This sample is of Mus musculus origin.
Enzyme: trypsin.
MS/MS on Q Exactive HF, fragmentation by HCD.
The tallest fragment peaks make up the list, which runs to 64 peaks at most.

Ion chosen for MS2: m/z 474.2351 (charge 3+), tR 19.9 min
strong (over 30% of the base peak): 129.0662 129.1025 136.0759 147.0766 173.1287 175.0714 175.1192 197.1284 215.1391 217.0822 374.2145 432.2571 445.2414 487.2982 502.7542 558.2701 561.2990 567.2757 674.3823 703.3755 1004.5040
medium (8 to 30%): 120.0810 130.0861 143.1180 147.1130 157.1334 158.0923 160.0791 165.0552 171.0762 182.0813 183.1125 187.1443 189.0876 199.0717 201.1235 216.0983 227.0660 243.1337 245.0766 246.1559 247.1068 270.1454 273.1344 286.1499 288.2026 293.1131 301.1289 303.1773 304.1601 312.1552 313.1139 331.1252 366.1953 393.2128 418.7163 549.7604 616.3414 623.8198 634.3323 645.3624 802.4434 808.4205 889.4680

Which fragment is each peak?
175.12 y1; 304.16 y2; 432.26 y3; 561.30 y4; 674.38 y5; 802.44 y6; 889.47 y7; 445.24 y7^2; 1004.50 y8; 502.75 y8^2; 567.28 y9^2; 623.82 y10^2; 175.07 b2; 158.09 y1-NH3; 286.15 y2-H2O; 393.21 y6-NH3^2; 558.27 y9-H2O^2; 270.15 b3-H2O; 147.08 a2; 313.11 internal DSQ-H2O; 331.13 internal DSQ

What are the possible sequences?
SSLEDSQIEKER (prob. 0.99)

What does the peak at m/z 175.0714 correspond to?
Peak m/z 175.0714 -> b2: the first 2 residues (SS), charge 1+.

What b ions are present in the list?
b2.

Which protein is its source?
Cytochrome b-c1 complex subunit 1, mitochondrial (Uqcrc1, Q9CZ13), residues 154 to 165.